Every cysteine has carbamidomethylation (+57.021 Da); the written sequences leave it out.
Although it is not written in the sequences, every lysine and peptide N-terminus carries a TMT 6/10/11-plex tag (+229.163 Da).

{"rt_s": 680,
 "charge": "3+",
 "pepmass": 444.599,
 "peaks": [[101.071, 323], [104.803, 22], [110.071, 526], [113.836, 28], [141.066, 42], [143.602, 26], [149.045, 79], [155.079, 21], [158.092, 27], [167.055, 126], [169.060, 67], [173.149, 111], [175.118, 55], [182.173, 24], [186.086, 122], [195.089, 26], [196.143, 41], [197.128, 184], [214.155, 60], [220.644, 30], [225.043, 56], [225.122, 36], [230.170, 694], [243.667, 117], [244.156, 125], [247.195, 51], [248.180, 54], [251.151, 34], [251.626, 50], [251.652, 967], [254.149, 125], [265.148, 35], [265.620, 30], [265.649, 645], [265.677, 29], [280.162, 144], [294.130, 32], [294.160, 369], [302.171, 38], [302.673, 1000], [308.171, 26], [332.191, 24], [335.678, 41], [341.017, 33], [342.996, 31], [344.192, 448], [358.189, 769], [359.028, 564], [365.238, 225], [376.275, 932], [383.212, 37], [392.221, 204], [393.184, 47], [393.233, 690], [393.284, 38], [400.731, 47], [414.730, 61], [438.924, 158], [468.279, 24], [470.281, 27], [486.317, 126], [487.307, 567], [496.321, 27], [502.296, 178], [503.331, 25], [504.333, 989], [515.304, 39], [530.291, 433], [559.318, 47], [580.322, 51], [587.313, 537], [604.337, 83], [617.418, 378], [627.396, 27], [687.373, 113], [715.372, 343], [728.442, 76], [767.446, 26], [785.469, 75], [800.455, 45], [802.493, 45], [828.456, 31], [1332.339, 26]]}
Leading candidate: YHGQIQK [confident, 99%]
Modified residues: only the fixed ones; Elemental formula: C55[13C]8H100N14[15N]2O15; Monoisotopic mass: 1330.7763 Da; Share of listed intensity explained: 63%; Bond coverage: 6 of 6; Observed mass: 1330.775 Da
Identified fragments: y2 504.333; y1 376.275; b4++ 358.189; whole tag 230.170; b1 393.233; b2++ 265.649; y2-NH3 487.307; b3 587.313; imm. H 110.071; b2 530.291; y3 617.418; b3++ 294.160; b4 715.372; imm. Q 101.071; a1 365.238; a2 502.296; prec-NH3+++ 438.924; y2-NH3++ 244.156; internal-GQ 186.086; a4 687.373; y4-NH3 728.442; y5-NH3 785.469; b5++ 414.730; a3 559.318; y5 802.493; a5 800.455; b5 828.456; y6++ 470.281; internal-GQ-CO 158.092; internal-HG 195.089

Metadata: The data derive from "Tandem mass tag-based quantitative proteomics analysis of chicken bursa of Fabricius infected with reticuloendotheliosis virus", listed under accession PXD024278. Sampled organism(s): Gallus gallus. Conditions of this sample: strain: specific-pathogen-free chicken; material: bursa of Fabricius; fraction: 8. The proteins had been digested by trypsin. Fragment spectra were generated by HCD and measured on Q Exactive Plus.